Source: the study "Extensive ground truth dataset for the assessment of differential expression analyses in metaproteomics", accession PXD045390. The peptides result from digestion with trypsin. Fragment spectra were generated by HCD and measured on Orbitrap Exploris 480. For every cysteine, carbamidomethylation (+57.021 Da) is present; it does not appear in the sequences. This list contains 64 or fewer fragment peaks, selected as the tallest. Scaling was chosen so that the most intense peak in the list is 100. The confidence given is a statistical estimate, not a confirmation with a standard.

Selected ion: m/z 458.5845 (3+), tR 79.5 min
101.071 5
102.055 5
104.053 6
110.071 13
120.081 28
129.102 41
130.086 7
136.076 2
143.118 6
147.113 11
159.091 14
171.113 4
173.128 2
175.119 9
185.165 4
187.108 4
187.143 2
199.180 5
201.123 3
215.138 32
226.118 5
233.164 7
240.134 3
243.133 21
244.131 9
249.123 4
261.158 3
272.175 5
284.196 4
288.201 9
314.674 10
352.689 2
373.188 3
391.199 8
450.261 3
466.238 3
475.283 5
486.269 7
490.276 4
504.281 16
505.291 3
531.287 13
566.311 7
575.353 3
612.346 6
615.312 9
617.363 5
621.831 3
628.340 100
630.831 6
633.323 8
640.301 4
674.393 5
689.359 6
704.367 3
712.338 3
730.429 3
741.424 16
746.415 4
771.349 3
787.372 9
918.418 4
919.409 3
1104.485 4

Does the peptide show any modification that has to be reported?
No modifications to list.

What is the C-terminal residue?
R, that is, arginine.

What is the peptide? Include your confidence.
* IEFDKLPGGELR	99%

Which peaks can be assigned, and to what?
imm E = 102.055, imm F = 120.081, y1 = 175.119, a2 = 215.138, b2 = 243.133, internal-DK = 244.131, y2 = 288.201, y6²⁺ = 314.674, internal-FDK = 391.199, internal-FDKL = 504.281, y5 = 531.287, y10²⁺ = 566.311, b5-H2O = 615.312, y11-H2O²⁺ = 621.831, y6 = 628.340, y11²⁺ = 630.831, b5 = 633.323, y7 = 741.424

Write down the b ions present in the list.
b2 and b5.

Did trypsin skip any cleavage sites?
Count: 1. Location: after K5.

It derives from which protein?
DNA-binding protein (A4U53_13775, A0A179BXW6, Rhizobium leguminosarum), residues 30 to 41 (not unique: other genes encoding it, 8).

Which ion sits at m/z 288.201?
The ion y2 gives the peak at m/z 288.201; it corresponds to the last 2 residues (LR), charge 1+.